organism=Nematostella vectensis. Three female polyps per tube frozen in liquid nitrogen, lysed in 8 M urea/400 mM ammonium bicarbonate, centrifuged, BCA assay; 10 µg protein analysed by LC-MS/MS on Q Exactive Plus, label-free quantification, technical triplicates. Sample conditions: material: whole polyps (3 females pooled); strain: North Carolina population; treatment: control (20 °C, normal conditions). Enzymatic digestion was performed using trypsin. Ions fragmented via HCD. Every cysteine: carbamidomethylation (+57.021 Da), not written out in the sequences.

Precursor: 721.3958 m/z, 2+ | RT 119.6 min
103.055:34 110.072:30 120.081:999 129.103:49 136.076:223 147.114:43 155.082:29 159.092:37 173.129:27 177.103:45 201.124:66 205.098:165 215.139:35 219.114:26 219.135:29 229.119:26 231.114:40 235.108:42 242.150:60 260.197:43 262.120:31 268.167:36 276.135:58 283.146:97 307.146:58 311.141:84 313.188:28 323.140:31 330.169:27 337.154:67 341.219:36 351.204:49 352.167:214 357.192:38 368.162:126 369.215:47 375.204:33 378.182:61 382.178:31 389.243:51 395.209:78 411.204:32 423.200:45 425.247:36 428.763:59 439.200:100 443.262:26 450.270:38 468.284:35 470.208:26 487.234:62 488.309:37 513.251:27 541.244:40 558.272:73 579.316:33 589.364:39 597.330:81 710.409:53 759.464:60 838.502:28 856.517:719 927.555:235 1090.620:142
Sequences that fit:
- FGFYAPGLTVELK 99%
Molecular formula: C71H104N14O18; Calculated monoisotopic mass: 1440.7653 Da; Mass error: +8.1 ppm; Explained intensity: 75%; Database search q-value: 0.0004; Precursor neutral mass: 1440.777 Da; Peptide ends: one end was not made by the enzyme; Order not shown by the fragments: F1-G2, G7-L8
Peaks accounted for:
120.081,immonium F
129.103,y1-H2O+
136.076,immonium Y
147.114,y1+
155.082,internal-PG
173.129,internal-TV-CO
177.103,a2+
201.124,internal-TV
205.098,b2+
215.139,internal-LT
229.119,internal-VE
235.108,internal-YA
260.197,y2+
268.167,internal-PGL
283.146,internal-FY-CO
311.141,internal-FY
330.169,internal-TVE
352.167,b3+
368.162,internal-GFY
369.215,internal-PGLT
382.178,internal-FYA
389.243,y3+
428.763,y8++
439.200,internal-GFYA
468.284,internal-PGLTV
488.309,y4+
589.364,y5+
597.330,internal-PGLTVE
759.464,y7+
838.502,y8-H2O+
856.517,y8+
927.555,y9+
1090.620,y10+